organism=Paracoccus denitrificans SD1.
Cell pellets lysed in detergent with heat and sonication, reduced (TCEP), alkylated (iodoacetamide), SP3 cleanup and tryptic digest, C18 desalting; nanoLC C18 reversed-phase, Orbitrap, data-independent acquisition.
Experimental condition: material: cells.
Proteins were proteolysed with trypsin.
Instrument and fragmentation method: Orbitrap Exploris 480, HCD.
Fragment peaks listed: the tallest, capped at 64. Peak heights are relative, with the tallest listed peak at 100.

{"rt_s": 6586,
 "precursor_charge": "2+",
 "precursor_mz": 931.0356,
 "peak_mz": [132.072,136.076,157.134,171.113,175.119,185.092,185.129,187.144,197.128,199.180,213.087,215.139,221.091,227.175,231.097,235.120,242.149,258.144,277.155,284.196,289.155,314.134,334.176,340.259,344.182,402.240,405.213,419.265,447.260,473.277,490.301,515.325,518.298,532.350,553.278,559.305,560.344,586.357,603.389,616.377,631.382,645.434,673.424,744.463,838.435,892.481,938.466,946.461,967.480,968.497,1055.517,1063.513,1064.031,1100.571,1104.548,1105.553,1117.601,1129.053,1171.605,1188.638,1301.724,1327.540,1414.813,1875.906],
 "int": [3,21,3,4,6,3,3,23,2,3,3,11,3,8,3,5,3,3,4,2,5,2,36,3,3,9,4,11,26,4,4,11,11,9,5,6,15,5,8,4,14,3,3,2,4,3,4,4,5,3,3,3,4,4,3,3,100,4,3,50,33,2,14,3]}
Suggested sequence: IGYLLLAPQFETLLNR
Assignment confidence: high
Mods: none
Elemental formula: C88H141N21O23
Precursor mass error: +3.1 ppm
Intensity explained: 78%
Backbone bonds with an ion: 11 of 15
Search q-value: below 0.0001
Organism: Paracoccus denitrificans
Neutral mass: 1860.057 Da
Labelled peaks: 175.119 y1, 402.240 y3, 515.325 y4, 616.377 y5, 892.481 y7, 1117.601 y9, 559.305 y9++, 1188.638 y10, 1301.724 y11, 1414.813 y12, 171.113 b2, 334.176 b3, 447.260 b4, 560.344 b5, 673.424 b6, 744.463 b7, 1100.571 y9-NH3, 1171.605 y10-NH3, 419.265 a4, 532.350 a5, 645.434 a6, 157.134 internal-LA-CO, 185.129 internal-LA, 187.144 internal-TL-CO, 197.128 internal-TL-H2O, 199.180 internal-LL-CO, 213.087 internal-ET-H2O, 215.139 internal-TL, 221.091 internal-GY, 227.175 internal-LL, 231.097 internal-ET, 277.155 internal-YL, 340.259 internal-LLL, 344.182 internal-ETL, 136.076 imm Y